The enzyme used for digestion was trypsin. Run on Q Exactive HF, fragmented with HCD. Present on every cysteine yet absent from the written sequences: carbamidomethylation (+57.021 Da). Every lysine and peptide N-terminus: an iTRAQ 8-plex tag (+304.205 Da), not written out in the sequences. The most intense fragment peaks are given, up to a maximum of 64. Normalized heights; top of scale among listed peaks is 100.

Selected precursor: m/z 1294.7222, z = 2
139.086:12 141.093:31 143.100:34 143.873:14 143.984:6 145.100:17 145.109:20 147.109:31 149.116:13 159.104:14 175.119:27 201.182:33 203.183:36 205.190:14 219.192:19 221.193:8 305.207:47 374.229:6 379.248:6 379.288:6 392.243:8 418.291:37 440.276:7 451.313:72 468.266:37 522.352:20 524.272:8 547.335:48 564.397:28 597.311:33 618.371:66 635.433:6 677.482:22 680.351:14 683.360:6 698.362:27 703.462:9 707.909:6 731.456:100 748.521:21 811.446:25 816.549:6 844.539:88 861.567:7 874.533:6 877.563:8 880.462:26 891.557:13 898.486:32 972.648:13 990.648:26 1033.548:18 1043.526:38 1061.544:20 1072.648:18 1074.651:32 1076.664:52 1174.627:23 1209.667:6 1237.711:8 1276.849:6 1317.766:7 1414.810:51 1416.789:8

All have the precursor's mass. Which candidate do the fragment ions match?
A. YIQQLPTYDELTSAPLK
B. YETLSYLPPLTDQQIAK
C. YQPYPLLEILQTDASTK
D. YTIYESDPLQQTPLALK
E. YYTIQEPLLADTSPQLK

Candidate B, YETLSYLPPLTDQQIAK. Number of matched b and y ions: 2 for A, 13 for B, 1 for C, 5 for D and 2 for E.

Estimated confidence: high
Explained peaks: 440.276 [a(1)], 451.313 [y(1)], 468.266 [b(1)], 522.352 [y(2)], 597.311 [b(2)], 635.433 [y(3)], 680.351 [b(3)-18], 698.362 [b(3)], 707.909 [y(10)^2], 811.446 [b(4)], 874.533 [y(5)-17], 880.462 [b(5)-18], 891.557 [y(5)], 898.486 [b(5)], 1033.548 [a(6)], 1043.526 [b(6)-18], 1061.544 [b(6)], 1174.627 [b(7)], 1317.766 [y(9)], 1414.810 [y(10)]